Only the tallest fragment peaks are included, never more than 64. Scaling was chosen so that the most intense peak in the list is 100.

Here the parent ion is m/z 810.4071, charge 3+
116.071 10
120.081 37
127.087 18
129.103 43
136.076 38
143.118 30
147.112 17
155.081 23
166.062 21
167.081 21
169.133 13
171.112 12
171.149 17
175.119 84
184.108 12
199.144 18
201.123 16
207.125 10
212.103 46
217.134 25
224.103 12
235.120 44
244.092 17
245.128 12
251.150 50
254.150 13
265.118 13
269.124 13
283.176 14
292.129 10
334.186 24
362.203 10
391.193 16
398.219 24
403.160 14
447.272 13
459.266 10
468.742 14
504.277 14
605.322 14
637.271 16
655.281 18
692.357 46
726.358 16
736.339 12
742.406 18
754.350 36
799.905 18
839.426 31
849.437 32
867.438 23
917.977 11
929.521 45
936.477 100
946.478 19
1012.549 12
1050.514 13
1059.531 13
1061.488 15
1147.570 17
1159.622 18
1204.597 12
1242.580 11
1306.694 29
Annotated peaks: [(175.119, "y(1)"), (391.193, "y(3)"), (504.277, "y(4)"), (605.322, "y(5)"), (692.357, "y(6)"), (839.426, "y(7)"), (936.477, "y(8)"), (468.742, "y(8)^2"), (1050.514, "y(9)"), (1147.570, "y(10)"), (1204.597, "y(11)"), (655.281, "b(5)"), (754.350, "b(6)"), (867.438, "b(7)"), (403.160, "b(3)-18"), (637.271, "b(5)-18"), (736.339, "b(6)-18"), (265.118, "a(2)"), (726.358, "a(6)"), (127.087, "int. GP-28"), (155.081, "int. GP"), (184.108, "int. PN-28"), (207.125, "int. PH-28"), (212.103, "int. PN"), (217.134, "int. PF-28"), (235.120, "int. PH"), (245.128, "int. PF"), (269.124, "int. GPN"), (292.129, "int. YQ"), (334.186, "int. PHV"), (447.272, "int. PHVI"), (120.081, "imm F"), (136.076, "imm Y")]
Peptide: EYQPHVIVSTAGPNPFSTLTDR (0.99)
Elemental formula: C108H165N29O35
Calculated monoisotopic mass: 2428.2023 Da
Taxon: Felis catus
Measured neutral mass: 2428.199 Da
Stretches of unproven order: E1-H5, V8-A11, T20-D21

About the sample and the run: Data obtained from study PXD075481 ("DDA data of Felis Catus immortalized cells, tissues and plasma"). Species: Felis catus. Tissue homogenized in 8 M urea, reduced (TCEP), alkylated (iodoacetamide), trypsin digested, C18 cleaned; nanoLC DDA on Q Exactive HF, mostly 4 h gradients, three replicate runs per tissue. The sample: material: brain tissue; health: healthy. The protease here was trypsin. Run on Q Exactive HF, fragmented with HCD.